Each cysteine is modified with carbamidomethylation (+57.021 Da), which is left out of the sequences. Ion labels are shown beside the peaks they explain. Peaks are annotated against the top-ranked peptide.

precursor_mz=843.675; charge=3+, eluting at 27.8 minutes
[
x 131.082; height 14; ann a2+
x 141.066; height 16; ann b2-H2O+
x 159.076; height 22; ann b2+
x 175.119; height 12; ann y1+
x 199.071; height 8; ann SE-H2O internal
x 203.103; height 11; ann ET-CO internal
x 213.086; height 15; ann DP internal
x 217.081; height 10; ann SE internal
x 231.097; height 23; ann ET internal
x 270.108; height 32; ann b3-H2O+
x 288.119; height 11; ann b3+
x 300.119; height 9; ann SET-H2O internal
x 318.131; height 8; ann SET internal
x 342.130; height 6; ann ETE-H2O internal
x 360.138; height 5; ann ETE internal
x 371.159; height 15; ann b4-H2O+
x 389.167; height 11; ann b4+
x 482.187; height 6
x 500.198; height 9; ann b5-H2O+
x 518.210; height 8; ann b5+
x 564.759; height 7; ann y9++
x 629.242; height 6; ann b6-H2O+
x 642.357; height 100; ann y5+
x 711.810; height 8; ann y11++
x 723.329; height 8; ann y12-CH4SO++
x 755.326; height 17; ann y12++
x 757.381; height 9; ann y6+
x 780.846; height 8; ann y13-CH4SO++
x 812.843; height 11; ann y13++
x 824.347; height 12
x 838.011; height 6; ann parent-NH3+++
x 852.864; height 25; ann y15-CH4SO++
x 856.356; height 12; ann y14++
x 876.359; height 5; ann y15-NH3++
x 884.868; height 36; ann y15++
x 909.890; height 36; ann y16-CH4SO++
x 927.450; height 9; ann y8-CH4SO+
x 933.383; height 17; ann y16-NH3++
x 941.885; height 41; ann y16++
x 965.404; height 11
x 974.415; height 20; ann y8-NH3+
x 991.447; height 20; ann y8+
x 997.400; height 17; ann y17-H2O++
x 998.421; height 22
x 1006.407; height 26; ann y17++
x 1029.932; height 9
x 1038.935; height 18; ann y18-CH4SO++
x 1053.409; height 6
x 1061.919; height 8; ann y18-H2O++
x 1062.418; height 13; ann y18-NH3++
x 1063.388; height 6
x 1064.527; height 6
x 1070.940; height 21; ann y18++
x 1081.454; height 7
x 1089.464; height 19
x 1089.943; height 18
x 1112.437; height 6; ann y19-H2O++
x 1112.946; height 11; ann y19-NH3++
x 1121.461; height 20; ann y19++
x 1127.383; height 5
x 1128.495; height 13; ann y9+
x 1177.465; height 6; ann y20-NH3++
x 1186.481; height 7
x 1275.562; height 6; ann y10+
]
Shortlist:
* ASETEENGSDSFM[Oxidation]HSM[Oxidation]DPQLER 0.99
Modified residues: oxidation on M13 and oxidation on M16
Chemical formula: C100H153N29O44S2
Theoretical neutral mass: 2528.0068 Da
Bonds covered: 16 of 21
Observed mass: 2528.003 Da
Order not fixed by the main ion series: A1-S2, S15-M16, P18-E21

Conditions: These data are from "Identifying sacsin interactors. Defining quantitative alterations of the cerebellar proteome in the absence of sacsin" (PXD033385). Species listed for the study: Homo sapiens and Mus musculus. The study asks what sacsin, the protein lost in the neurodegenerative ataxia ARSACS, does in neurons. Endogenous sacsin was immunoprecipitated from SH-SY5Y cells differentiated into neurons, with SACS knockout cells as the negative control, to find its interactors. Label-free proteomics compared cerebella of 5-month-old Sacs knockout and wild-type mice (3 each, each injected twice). Conditions of this sample: strain: C57BL/6; material: cerebellum; genotype: Sacs knockout; extract: whole tissue lysate (8 M urea); method: Orbitrap Exploris 480. The proteins underwent trypsin digestion. These are HCD spectra.